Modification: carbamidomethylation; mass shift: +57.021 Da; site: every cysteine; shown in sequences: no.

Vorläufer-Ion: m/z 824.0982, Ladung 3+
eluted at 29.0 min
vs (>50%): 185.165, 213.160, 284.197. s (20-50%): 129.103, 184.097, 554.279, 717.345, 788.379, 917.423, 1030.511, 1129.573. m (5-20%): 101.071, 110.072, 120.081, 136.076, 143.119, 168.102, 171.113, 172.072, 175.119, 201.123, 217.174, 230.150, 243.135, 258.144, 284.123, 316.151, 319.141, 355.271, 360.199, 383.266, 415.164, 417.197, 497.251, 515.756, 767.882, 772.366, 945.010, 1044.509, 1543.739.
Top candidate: LVAVSK(succ)TKPADMVIEAYGHGQR [80%]; or LVAVSKTK(succ)PADMVIEAYGHGQR [15%]
These differ only in where the modification sits.
Annotation for the leading candidate: imm Q 101.071 | imm H 110.072 | imm Y 136.076 | VA-CO internal 143.119 | VA internal 171.113 | y1 175.119 | a2 185.165 | b2 213.160 | TK internal 230.150 | IE internal 243.135 | AVS internal 258.144 | PAD internal 284.123 | b3 284.197 | SK(succ) internal 316.151 | a4 355.271 | y3 360.199 | b4 383.266 | PADM internal 415.164 | SK(succ)T internal 417.197 | y4 497.251 | y9++ 515.756 | y5 554.279 | y6 717.345 | y14++ 772.366 | y7 788.379 | y8 917.423 | y9 1030.511 | y18++ 1044.509 | y10 1129.573 | y14 1543.739

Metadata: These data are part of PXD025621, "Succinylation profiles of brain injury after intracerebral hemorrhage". The sample derives from Mus musculus. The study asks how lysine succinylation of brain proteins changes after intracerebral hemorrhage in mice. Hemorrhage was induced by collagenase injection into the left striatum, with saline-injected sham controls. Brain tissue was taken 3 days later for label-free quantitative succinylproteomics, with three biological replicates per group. Sample conditions: strain: C57BL/6; material: brain tissue; treatment: sham (saline injection); time: 3 days after surgery; extract: succinyllysine-enriched peptides. Proteins were subjected to digestion with trypsin. Instrument: Q Exactive HF (fragmentation by HCD).